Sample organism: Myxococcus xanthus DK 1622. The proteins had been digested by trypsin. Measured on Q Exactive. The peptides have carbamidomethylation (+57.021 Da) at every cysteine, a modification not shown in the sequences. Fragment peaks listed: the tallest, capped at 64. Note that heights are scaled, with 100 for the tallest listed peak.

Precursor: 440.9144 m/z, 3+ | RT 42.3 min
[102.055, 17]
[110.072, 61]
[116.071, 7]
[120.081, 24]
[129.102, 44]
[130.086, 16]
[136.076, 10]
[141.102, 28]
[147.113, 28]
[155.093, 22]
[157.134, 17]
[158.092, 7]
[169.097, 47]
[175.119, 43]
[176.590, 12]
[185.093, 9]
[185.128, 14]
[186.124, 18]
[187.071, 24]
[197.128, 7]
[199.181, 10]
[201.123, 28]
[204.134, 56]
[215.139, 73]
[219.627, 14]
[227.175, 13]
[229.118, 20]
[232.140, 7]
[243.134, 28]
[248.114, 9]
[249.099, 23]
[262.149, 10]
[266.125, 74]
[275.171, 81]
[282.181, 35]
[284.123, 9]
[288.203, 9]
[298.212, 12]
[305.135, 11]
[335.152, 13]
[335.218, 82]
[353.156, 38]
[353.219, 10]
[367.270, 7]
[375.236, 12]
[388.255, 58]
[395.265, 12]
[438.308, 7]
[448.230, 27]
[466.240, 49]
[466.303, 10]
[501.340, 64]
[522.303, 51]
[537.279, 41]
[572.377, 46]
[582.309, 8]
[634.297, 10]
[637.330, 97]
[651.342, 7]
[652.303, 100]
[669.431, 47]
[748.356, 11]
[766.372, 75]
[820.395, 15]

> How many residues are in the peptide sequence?
The peptide is 13 residues long.

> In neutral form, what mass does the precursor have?
Multiplying (m/z − 1.00728) by 3 gives a neutral mass of 1319.721 Da.

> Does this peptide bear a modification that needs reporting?
Modifications to report: none.

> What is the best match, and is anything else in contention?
{"HQSLADPALLAGK": "99%"}

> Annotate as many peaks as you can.
110.072 = immonium H | 129.102 = y1-H2O | 130.086 = y1-NH3 | 141.102 = internal PA-CO | 147.113 = y1 | 157.134 = internal LA-CO | 169.097 = internal PA | 185.128 = internal LA | 186.124 = y2-H2O | 187.071 = internal AD | 199.181 = internal LL-CO | 201.123 = internal SL | 204.134 = y2 | 227.175 = internal LL | 248.114 = b2-H2O | 249.099 = b2-NH3 | 266.125 = b2 | 275.171 = y3 | 282.181 = internal PAL | 284.123 = internal ADP | 298.212 = internal ALL | 335.218 = y7²⁺ | 353.156 = b3 | 388.255 = y4 | 395.265 = internal PALL | 448.230 = b4-H2O | 466.240 = b4 | 466.303 = internal PALLA | 501.340 = y5 | 537.279 = b5 | 572.377 = y6 | 634.297 = b6-H2O | 652.303 = b6 | 669.431 = y7 | 820.395 = b8
Apparently also in the isolation window: IEDFSLR/2 at m/z 440.23, with 175.119 = y1 | 243.134 = b2 | 288.203 = y2 | 375.236 = y3 | 522.303 = y4 | 637.330 = y5 | 766.372 = y6